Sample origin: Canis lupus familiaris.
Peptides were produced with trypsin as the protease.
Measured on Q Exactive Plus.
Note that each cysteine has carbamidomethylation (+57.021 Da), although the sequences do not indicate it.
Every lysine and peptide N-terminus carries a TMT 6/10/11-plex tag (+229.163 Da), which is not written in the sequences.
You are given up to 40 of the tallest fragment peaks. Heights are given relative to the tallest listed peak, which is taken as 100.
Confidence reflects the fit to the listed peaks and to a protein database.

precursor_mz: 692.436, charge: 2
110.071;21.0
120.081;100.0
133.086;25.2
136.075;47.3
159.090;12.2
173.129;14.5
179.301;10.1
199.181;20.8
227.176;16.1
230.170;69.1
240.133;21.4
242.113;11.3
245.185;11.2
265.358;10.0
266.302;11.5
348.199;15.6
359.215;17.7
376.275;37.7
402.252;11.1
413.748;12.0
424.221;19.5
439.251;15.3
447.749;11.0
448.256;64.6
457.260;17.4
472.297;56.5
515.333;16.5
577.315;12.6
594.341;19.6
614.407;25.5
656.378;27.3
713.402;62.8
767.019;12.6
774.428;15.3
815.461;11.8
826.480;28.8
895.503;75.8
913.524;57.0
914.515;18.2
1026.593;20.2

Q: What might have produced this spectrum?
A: EIPSGISILLL (confident)

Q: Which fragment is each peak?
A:
| m/z | ion |
|---|---|
| 227.176 | y2-H2O+ |
| 230.170 | whole tag |
| 242.113 | internal PSG |
| 245.185 | y2+ |
| 359.215 | b1+ |
| 472.297 | b2+ |
| 656.378 | b4+ |
| 713.402 | b5+ |
| 826.480 | b6+ |
| 895.503 | b7-H2O+ |
| 913.524 | b7+ |
| 1026.593 | b8+ |

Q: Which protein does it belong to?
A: Serpin family F member 1 (SERPINF1, A0A8C0PWC9), residues 198 to 208.